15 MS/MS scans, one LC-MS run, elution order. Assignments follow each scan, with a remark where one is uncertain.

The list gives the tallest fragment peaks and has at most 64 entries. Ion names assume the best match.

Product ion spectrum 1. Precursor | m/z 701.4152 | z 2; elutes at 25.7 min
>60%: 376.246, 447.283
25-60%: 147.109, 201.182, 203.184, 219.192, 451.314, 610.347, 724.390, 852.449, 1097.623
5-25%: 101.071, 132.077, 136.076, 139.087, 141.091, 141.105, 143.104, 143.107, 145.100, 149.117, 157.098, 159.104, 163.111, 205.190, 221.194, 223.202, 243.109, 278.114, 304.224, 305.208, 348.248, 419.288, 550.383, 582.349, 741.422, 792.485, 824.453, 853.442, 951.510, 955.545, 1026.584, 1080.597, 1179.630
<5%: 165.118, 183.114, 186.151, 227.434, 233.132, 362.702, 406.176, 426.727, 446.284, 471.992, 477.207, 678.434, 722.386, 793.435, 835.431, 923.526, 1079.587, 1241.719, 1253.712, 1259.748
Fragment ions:
376.246	b1
447.283	b2
451.314	y1
852.449	b5
610.347	b3
724.390	b4
305.208	whole tag
136.076	immonium Y
582.349	a3
951.510	b6
550.383	y2
348.248	a1
419.288	a2
824.453	a5
1026.584	y6
278.114	int(YN)
243.109	int(NQ)
792.485	y4
101.071	immonium Q
955.545	y5
678.434	y3
477.207	int(AYNQ)
835.431	b5-NH3
Shortlist: {"[+304.2054]-AAYNQVK[+304.2054]": "confident"}
Modified residues: an iTRAQ 8-plex tag on the N-terminus and an iTRAQ 8-plex tag on K7 | Elemental formula: C49[13C]14H104N16[15N]2O17 | Explained intensity: 51% | Neutral mass: 1400.816 Da | Order taken from the database: none

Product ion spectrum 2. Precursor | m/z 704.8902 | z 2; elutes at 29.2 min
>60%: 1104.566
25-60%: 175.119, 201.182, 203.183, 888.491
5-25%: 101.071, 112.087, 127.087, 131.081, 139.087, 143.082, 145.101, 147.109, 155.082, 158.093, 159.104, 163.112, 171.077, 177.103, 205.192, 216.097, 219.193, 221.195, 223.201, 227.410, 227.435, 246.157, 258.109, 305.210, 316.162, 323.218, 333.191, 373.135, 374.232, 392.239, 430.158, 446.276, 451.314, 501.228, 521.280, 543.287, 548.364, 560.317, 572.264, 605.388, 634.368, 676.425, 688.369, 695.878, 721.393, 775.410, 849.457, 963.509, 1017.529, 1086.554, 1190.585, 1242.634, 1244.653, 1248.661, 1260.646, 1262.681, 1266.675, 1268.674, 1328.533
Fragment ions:
175.119	y1
888.491	y8
775.410	y7
1017.529	y9
521.280	b2
963.509	b6
634.368	b3
158.093	y1-NH3
392.239	b1
695.878	p-H2O 2+
305.210	whole tag
543.287	y5-NH3
446.276	y4
849.457	b5
112.087	immonium R-NH3
560.317	y5
246.157	y2
688.369	y6
101.071	immonium Q
316.162	y3-NH3
333.191	y3
721.393	b4
Shortlist: {"[+304.2054]-SELSQNISAR": "confident"}
Modified residues: an iTRAQ 8-plex tag on the N-terminus | Elemental formula: C51[13C]7H101N18[15N]O21 | Explained intensity: 33% | Neutral mass: 1407.766 Da | Order taken from the database: none

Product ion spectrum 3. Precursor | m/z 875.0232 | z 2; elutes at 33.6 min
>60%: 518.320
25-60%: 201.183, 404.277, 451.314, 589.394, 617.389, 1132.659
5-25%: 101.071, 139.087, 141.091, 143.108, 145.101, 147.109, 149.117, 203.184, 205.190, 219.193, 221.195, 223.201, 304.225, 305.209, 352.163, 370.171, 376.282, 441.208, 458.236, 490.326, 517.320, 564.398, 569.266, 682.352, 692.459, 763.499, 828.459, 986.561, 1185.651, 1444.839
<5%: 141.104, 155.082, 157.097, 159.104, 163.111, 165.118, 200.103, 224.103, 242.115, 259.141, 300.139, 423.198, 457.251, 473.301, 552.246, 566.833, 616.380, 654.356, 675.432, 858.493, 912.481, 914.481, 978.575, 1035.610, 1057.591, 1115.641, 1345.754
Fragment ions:
518.320	b2
617.389	b3
404.277	b1
1132.659	y8
589.394	a3
451.314	y1
305.209	whole tag
564.398	y2
376.282	a1
490.326	a2
569.266	int(PGSQAQ)
370.171	int(PGSQ)
763.499	y4
441.208	int(PGSQA)
101.071	immonium Q
1185.651	b9
986.561	b7
692.459	y3
1057.591	b8
155.082	int(PG)
675.432	y3-NH3
1035.610	y7
566.833	y8 2+
858.493	b6
200.103	int(QA)
978.575	y6
1115.641	y8-NH3
616.380	y9 2+
1345.754	y10
Shortlist: {"[+304.2054]-VNVPGSQAQLK[+304.2054]": "confident"}
Modified residues: an iTRAQ 8-plex tag on the N-terminus and an iTRAQ 8-plex tag on K11 | Elemental formula: C63[13C]14H133N21[15N]2O22 | Explained intensity: 63% | Protein match: Nucleobindin-1 (NUCB1, A0A452EIH8) | Location: 216-226 | Neutral mass: 1748.032 Da | Order taken from the database: none

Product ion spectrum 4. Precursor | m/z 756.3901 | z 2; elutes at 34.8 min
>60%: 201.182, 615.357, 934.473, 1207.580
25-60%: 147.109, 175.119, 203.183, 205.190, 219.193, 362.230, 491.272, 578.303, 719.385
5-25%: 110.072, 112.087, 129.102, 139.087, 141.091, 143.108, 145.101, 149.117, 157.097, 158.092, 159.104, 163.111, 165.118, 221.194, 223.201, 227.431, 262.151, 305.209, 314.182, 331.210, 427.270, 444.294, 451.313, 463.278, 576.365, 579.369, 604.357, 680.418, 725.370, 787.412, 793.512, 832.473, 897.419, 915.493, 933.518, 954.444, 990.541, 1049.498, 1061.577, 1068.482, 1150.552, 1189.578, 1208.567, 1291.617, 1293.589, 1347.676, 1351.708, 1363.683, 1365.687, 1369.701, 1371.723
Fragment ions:
615.357	y6
934.473	y9
175.119	y1
362.230	b1
578.303	b3
463.278	b2
305.209	whole tag
1068.482	b8
897.419	b6
158.092	y1-NH3
787.412	y8
1049.498	y10
444.294	y4
112.087	immonium R-NH3
725.370	b4
954.444	b7
1150.552	y11
314.182	y3-NH3
331.210	y3
427.270	y4-NH3
Shortlist: {"[+304.2054]-GTDFGDGNLGVR": "confident"}
Modified residues: an iTRAQ 8-plex tag on the N-terminus | Elemental formula: C57[13C]7H102N19[15N]O22 | Explained intensity: 37% | Neutral mass: 1510.766 Da | Order taken from the database: G5-D6, G10-V11

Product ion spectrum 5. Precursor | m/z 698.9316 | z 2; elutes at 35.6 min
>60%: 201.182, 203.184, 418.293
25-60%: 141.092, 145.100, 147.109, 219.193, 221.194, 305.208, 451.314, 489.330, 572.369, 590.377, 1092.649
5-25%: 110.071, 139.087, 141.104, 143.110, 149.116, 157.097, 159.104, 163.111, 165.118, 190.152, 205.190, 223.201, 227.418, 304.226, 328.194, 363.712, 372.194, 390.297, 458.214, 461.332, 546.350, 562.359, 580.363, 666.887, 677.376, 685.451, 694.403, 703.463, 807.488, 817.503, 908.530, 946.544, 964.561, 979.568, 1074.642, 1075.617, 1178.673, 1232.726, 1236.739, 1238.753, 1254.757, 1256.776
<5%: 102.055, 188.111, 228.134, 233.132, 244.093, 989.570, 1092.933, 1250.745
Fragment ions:
418.293	b1
489.330	b2
451.314	y1
305.208	whole tag
590.377	b3
572.369	b3-H2O
694.403	y3
979.568	y6
390.297	a1
817.503	b5
946.544	b6
580.363	y2
908.530	y5
703.463	b4
807.488	y4
685.451	b4-H2O
461.332	a2
677.376	y3-NH3
102.055	immonium E
Shortlist: {"[+304.2054]-LATLNEK[+304.2054]": "likely", "[+304.2054]-LATINEK[+304.2054]": "unlikely"}
Neutral mass: 1395.849 Da

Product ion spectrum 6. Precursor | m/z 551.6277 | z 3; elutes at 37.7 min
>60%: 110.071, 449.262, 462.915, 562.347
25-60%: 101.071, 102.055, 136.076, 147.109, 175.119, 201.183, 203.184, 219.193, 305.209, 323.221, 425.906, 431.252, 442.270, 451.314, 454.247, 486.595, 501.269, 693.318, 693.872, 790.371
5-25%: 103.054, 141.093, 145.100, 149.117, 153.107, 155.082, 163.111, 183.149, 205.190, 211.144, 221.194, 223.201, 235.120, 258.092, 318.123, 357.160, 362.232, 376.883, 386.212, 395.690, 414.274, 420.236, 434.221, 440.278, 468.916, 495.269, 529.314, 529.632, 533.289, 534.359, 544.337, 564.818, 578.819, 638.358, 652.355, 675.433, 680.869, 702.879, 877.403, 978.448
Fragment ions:
449.262	b2
562.347	b3
790.371	y6
693.318	y5
175.119	y1
431.252	b2-H2O
534.359	a3
533.289	y4
544.337	b3-H2O
978.448	y8
362.232	b1
675.433	b4
318.123	y2-NH3
434.221	y3
357.160	int(PC[+57.0215]V)
395.690	y6 2+
877.403	y7
Shortlist: {"[+304.2054]-GSIITSPC[+57.0215]VVC[+57.0215]R": "confident"}
Modified residues: an iTRAQ 8-plex tag on the N-terminus, carbamidomethylation on C8 and carbamidomethylation on C11 | Elemental formula: C62[13C]7H121N20[15N]O21S2 | Explained intensity: 28% | Neutral mass: 1651.861 Da | Order taken from the database: V10-C11

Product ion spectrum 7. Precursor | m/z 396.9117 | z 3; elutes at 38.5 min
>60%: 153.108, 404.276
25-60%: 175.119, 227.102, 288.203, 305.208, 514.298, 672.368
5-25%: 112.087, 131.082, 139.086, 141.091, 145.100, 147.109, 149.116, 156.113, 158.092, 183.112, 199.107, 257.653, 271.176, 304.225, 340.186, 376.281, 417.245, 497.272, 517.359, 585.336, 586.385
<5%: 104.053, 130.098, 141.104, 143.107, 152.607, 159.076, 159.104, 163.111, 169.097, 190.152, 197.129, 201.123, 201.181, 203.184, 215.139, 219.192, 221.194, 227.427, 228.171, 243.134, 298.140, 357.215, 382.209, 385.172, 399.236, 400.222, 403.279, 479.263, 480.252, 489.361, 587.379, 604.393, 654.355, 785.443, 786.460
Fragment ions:
404.276	b1
288.203	y2
175.119	y1
514.298	y4
672.368	y6
227.102	int(PE)
257.653	y4 2+
199.107	int(PE-CO)
417.245	y3
497.272	y4-NH3
158.092	y1-NH3
271.176	y2-NH3
131.082	int(SA-CO)
586.385	b3-H2O
183.112	int(IS-H2O)
585.336	y5
340.186	int(PEL)
112.087	immonium R-NH3
141.104	int(AP-CO)
201.123	int(IS)
215.139	int(EL-CO)
399.236	y3-H2O
604.393	b3
159.076	int(SA)
298.140	int(APE)
169.097	int(AP)
785.443	y7
400.222	y3-NH3
654.355	y6-H2O
385.172	int(SAPE)
243.134	int(EL)
Shortlist: {"[+304.2054]-VISAPELR": "confident"}
Modified residues: an iTRAQ 8-plex tag on the N-terminus | Elemental formula: C46[13C]7H93N14[15N]O15 | Explained intensity: 65% | Neutral mass: 1187.713 Da | Order taken from the database: none

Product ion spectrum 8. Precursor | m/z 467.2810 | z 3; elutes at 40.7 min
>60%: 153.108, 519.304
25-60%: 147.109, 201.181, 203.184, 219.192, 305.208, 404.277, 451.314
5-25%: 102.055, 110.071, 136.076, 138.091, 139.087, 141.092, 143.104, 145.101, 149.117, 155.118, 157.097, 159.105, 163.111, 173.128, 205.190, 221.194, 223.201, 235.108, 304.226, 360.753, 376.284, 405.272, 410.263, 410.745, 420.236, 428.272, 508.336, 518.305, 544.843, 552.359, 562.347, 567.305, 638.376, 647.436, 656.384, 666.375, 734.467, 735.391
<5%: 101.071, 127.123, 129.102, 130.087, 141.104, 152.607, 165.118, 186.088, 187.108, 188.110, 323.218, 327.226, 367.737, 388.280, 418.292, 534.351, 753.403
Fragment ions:
451.314	y1
305.208	whole tag
666.375	b3
735.391	b4-H2O
638.376	a3
647.436	y3
734.467	y4
567.305	b2
753.403	b4
367.737	y4 2+
Shortlist: {"[+304.2054]-FDVSPVK[+304.2054]": "probable"}
Modified residues: an iTRAQ 8-plex tag on the N-terminus and an iTRAQ 8-plex tag on K7 | Elemental formula: C51[13C]14H106N14[15N]2O17 | Explained intensity: 14% | Protein match: Vacuolar protein sorting-associated protein 41 homolog (VPS41, A0A452DST1) | Location: 80-86 | Neutral mass: 1398.821 Da | Order taken from the database: F1-D2, P5-V6

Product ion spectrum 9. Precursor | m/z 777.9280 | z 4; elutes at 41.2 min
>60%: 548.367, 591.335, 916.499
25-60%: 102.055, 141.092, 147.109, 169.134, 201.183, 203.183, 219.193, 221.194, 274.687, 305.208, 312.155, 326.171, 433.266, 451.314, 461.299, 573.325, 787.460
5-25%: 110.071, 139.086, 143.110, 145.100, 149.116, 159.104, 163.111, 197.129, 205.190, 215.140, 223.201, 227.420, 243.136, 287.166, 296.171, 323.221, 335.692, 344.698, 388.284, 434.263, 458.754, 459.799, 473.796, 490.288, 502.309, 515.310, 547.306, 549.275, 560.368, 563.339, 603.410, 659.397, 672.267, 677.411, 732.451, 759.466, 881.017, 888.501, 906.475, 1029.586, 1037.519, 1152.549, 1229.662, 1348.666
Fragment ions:
548.367	y2
916.499	b6
591.335	b3
169.134	int(PV-CO)
433.266	b1
274.687	y2 2+
451.314	y1
305.208	whole tag
787.460	b5
326.171	int(PVE)
573.325	b3-H2O
312.155	int(PVD)
102.055	immonium E
197.129	int(PV)
490.288	b2
1348.666	y10
659.397	y3-H2O
563.339	a3
1029.586	b7
732.451	int(EAVK[+304.2054])
881.017	b11 2+
603.410	int(AVK[+304.2054])
677.411	y3
906.475	y6
1229.662	b9
1037.519	y7
888.501	a6
1152.549	y8
759.466	a5
Shortlist: {"[+304.2054]-QGTPVEIEAVK[+304.2054]PVDMGGDEPK[+304.2054]": "confident"}
Modified residues: an iTRAQ 8-plex tag on the N-terminus, an iTRAQ 8-plex tag on K11 and an iTRAQ 8-plex tag on K21 | Elemental formula: C115[13C]21H226N33[15N]3O43S | Explained intensity: 59% | Protein match: Nuclear autoantigenic sperm protein (NASP, A0A452EKY6) | Location: 271-291 | Neutral mass: 3107.683 Da | Order taken from the database: P4-V5, E8-A9, V10-K11, P12-V13, G16-D18

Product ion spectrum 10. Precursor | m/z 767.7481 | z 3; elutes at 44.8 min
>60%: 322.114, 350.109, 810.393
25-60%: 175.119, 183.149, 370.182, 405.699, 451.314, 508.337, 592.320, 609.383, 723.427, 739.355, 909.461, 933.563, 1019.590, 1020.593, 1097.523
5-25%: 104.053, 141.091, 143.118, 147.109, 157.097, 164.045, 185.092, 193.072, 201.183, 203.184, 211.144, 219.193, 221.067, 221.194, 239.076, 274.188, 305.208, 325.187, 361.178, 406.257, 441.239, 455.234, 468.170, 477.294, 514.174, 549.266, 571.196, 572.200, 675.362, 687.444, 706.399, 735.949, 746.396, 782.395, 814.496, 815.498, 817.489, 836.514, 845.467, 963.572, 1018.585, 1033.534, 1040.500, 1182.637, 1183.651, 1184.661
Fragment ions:
810.393	b5
909.461	b6
1097.523	b8
1020.593	y7
592.320	b3
723.427	y4
933.563	y6
739.355	b4
508.337	y2
609.383	y3
451.314	y1
104.053	immonium M
746.396	b5-CH4SO
845.467	b6-CH4SO
1040.500	b7
406.257	b1
782.395	a5
325.187	int(PLN)
836.514	y5
675.362	b4-CH4SO
706.399	y4-NH3
477.294	b2
Shortlist: {"[+304.2054]-TADM[+15.9949]AVMGLASPLNTGK[+304.2054]": "confident"}
Modified residues: an iTRAQ 8-plex tag on the N-terminus, oxidation on M4 and an iTRAQ 8-plex tag on K17 | Elemental formula: C84[13C]14H169N25[15N]2O31S2 | Explained intensity: 44% | Neutral mass: 2300.222 Da | Order taken from the database: L9-A10

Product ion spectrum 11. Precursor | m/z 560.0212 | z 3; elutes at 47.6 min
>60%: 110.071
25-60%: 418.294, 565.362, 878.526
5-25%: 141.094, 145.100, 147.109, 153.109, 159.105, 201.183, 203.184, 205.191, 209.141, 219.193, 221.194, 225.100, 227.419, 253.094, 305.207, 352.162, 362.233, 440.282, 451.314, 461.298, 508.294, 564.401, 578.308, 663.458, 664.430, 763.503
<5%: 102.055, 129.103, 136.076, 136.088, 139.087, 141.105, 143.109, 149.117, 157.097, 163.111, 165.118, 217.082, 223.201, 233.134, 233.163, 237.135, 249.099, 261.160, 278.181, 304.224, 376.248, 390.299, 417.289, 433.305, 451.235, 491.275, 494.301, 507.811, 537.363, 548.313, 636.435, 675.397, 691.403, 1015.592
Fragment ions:
110.071	immonium H
878.526	b5
418.294	b1
565.362	b2
451.314	y1
664.430	b3
564.401	y2
508.294	b6 2+
253.094	int(DH)
763.503	b4
352.162	int(VDH)
209.141	int(HV-CO)
663.458	y3
237.135	int(HV)
537.363	a2
636.435	a3
433.305	y1-H2O
390.299	a1
1015.592	b6
507.811	y6 2+
Shortlist: {"[+304.2054]-LFVVDHVIK[+304.2054]": "confident"}
Modified residues: an iTRAQ 8-plex tag on the N-terminus and an iTRAQ 8-plex tag on K9 | Elemental formula: C66[13C]14H132N18[15N]2O18 | Explained intensity: 58% | Neutral mass: 1677.042 Da | Order taken from the database: none

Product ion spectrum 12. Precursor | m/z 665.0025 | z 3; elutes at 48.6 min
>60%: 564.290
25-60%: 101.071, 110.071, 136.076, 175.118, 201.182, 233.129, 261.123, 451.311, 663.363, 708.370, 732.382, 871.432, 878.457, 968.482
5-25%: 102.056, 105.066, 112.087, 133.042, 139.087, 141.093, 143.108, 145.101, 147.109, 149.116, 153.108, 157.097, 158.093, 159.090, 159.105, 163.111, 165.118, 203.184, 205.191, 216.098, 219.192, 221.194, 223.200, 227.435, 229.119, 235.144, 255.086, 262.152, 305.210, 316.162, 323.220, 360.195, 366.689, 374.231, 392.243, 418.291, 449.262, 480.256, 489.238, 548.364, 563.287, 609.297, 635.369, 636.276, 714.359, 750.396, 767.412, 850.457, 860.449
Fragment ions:
564.290	b3
968.482	y8
233.129	int(PY-CO)
708.370	y6
261.123	int(PY)
101.071	immonium Q
871.432	y7
732.382	b5-H2O
175.118	y1
663.363	b4
878.457	b6
136.076	immonium Y
609.297	y5
480.256	y4
750.396	b5
305.210	whole tag
216.098	int(SQ)
850.457	a6
860.449	b6-H2O
449.262	b2
316.162	y3-NH3
392.243	b1
158.093	y1-NH3
489.238	int(PYVE)
229.119	int(VE)
635.369	a4
102.056	immonium E
112.087	immonium R-NH3
Shortlist: {"[+304.2054]-SGDVSQFPYVEFTGR": "confident"}
Modified residues: an iTRAQ 8-plex tag on the N-terminus | Elemental formula: C83[13C]7H133N22[15N]O28 | Explained intensity: 59% | Protein match: Transmembrane protein 106B (TMEM106B, A0A8C2N9E4) | Location: 43-57 | Neutral mass: 1991.986 Da | Order taken from the database: F12-G14

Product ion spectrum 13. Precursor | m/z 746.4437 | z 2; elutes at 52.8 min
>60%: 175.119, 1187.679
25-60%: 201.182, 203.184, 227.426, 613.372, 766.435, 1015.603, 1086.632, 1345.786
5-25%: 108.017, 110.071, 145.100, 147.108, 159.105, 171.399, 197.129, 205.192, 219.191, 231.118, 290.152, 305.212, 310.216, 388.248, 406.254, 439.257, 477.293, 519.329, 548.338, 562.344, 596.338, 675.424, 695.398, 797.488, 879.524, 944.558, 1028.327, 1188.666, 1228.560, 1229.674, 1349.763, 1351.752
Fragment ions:
175.119	y1
1086.632	y10
613.372	y5
1015.603	y9
766.435	b5
596.338	y5-NH3
290.152	int(AAF)
695.398	b4
944.558	y8
879.524	b6
477.293	b2
797.488	y7
406.254	b1
439.257	int(PVLE)
548.338	b3
305.212	whole tag
Shortlist: {"[+304.2054]-TAAFALPVLER": "confident"}
Modified residues: an iTRAQ 8-plex tag on the N-terminus | Elemental formula: C62[13C]7H114N17[15N]O18 | Explained intensity: 43% | Protein match: Probable ATP-dependent RNA helicase DDX27 (DDX27, A0A452DVH5) | Location: 238-248 | Neutral mass: 1490.873 Da | Order taken from the database: P7-E10

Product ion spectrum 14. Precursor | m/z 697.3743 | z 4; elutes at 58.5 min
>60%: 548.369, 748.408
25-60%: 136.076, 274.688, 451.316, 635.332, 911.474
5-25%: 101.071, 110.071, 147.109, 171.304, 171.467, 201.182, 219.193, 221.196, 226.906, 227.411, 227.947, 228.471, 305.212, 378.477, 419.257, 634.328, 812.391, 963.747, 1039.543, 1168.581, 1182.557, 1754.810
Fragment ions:
548.369	y2
748.408	b4
451.316	y1
274.688	y2 2+
136.076	immonium Y
635.332	b3
911.474	b5
101.071	immonium Q
1168.581	b7
305.212	whole tag
1039.543	b6
419.257	b1
Shortlist: {"[+304.2054]-NSEIYQEVQAIC[+57.0215]DTLGIPK[+304.2054]": "probable"}
Modified residues: an iTRAQ 8-plex tag on the N-terminus, carbamidomethylation on C12 and an iTRAQ 8-plex tag on K19 | Elemental formula: C108[13C]14H200N30[15N]2O39S | Explained intensity: 63% | Neutral mass: 2785.468 Da | Order taken from the database: S2-E3, V8-I17

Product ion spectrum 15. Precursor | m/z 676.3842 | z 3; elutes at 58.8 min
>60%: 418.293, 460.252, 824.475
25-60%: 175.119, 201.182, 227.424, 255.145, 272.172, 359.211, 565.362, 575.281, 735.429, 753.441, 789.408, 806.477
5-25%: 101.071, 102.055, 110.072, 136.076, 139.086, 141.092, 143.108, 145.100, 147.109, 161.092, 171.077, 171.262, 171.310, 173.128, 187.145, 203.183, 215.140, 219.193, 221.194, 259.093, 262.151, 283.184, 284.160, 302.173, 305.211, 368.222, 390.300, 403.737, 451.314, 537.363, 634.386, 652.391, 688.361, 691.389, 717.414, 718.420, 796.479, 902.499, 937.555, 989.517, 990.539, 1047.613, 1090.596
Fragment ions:
418.293	b1
460.252	y4
824.475	b5
789.408	y7
255.145	y2-NH3
735.429	b4-H2O
565.362	b2
575.281	y5
175.119	y1
753.441	b4
806.477	b5-H2O
272.172	y2
688.361	y6
305.211	whole tag
902.499	y8
937.555	b6
989.517	y9
652.391	b3
634.386	b3-H2O
215.140	int(LT)
187.145	int(LT-CO)
796.479	a5
537.363	a2
390.300	a1
Shortlist: {"[+304.2054]-LFSTALTSLTLDTSPR": "confident"}
Modified residues: an iTRAQ 8-plex tag on the N-terminus | Elemental formula: C83[13C]7H151N22[15N]O29 | Explained intensity: 59% | Protein match: Coronin (CORO7, A0A452E3T5) | Location: 244-259 | Neutral mass: 2026.131 Da | Order taken from the database: T13-S14

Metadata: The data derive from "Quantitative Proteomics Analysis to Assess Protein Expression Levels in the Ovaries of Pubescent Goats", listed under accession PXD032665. The specimen is from Capra hircus. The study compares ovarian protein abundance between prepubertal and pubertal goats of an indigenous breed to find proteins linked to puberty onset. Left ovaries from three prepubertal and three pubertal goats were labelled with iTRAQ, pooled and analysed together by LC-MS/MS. enzyme=trypsin. Source instrument: Q Exactive HF.